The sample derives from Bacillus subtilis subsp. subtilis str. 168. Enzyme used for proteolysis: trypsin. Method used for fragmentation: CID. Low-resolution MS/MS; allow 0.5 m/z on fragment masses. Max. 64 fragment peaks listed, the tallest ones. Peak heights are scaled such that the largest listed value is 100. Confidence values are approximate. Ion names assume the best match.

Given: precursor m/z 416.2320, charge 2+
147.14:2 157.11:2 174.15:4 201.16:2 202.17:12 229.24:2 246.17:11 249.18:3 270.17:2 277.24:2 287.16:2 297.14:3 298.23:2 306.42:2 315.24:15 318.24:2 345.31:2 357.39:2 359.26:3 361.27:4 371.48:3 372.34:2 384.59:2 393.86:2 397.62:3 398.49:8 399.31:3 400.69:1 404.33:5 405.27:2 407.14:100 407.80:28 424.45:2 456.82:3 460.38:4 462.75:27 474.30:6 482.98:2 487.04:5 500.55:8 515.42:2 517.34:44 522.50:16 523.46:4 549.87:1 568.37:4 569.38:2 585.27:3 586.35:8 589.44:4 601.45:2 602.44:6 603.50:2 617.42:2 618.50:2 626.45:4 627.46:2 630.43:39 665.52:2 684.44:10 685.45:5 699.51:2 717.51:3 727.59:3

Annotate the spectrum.
407.14 is prec-H2O++; 517.34 is y5+; 630.43 is y6+; 315.24 is b3+; 202.17 is b2+; 246.17 is y2+; 586.35 is b6+; 685.45 is b7+; 460.38 is y4+; 174.15 is a2+; 361.27 is y3+; 568.37 is b6-H2O+; 297.14 is b3-H2O+; 717.51 is y7+; 359.26 is y7++; 147.14 is y1+

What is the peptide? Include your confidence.
NSLGVDVK (confident)

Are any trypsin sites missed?
Missed sites: 0.